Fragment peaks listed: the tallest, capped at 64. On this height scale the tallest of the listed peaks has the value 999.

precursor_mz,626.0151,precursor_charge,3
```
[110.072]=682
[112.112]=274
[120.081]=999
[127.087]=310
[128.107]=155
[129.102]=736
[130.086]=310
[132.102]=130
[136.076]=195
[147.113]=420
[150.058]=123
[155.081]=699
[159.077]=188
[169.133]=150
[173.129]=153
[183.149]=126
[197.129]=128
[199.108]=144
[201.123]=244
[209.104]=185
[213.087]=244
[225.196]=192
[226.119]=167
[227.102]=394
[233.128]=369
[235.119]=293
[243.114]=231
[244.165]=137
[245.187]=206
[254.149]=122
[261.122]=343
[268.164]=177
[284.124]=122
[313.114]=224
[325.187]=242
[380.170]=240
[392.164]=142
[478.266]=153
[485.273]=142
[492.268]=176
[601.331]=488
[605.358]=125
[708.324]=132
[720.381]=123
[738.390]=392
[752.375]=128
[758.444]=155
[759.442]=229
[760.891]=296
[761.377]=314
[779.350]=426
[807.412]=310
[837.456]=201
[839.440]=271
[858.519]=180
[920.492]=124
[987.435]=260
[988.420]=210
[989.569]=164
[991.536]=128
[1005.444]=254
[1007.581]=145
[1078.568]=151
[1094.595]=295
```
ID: (+26)-AGLGSGLSLSGLVHPELSR (40%)
Precursor neutral mass: 1875.023 Da
What each peak is:
```
[110.072]=682 Imm-H
[112.112]=274 unknown
[120.081]=999 unknown
[127.087]=310 a2
[128.107]=155 unknown
[129.102]=736 unknown
[130.086]=310 unknown
[132.102]=130 unknown
[136.076]=195 unknown
[147.113]=420 unknown
[150.058]=123 unknown
[155.081]=699 b2
[159.077]=188 unknown
[169.133]=150 unknown
[173.129]=153 unknown
[183.149]=126 unknown
[197.129]=128 unknown
[199.108]=144 unknown
[201.123]=244 unknown
[209.104]=185 unknown
[213.087]=244 unknown
[225.196]=192 unknown
[226.119]=167 unknown
[227.102]=394 unknown
[233.128]=369 unknown
[235.119]=293 unknown
[243.114]=231 unknown
[244.165]=137 unknown
[245.187]=206 unknown
[254.149]=122 unknown
[261.122]=343 unknown
[268.164]=177 b3
[284.124]=122 unknown
[313.114]=224 unknown
[325.187]=242 b4
[380.170]=240 unknown
[392.164]=142 unknown
[478.266]=153 unknown
[485.273]=142 unknown
[492.268]=176 unknown
[601.331]=488 y5
[605.358]=125 unknown
[708.324]=132 unknown
[720.381]=123 y6-H2O
[738.390]=392 y6
[752.375]=128 unknown
[758.444]=155 unknown
[759.442]=229 unknown
[760.891]=296 unknown
[761.377]=314 unknown
[779.350]=426 unknown
[807.412]=310 unknown
[837.456]=201 y7
[839.440]=271 unknown
[858.519]=180 unknown
[920.492]=124 unknown
[987.435]=260 unknown
[988.420]=210 unknown
[989.569]=164 unknown
[991.536]=128 unknown
[1005.444]=254 unknown
[1007.581]=145 unknown
[1078.568]=151 unknown
[1094.595]=295 y10
```

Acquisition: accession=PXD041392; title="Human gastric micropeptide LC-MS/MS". Organism(s): Homo sapiens. Sample conditions: extract: 3-10 kDa ultrafiltration fraction. For digestion, trypsin was used. How were the spectra acquired? On Orbitrap Fusion Lumos, using HCD.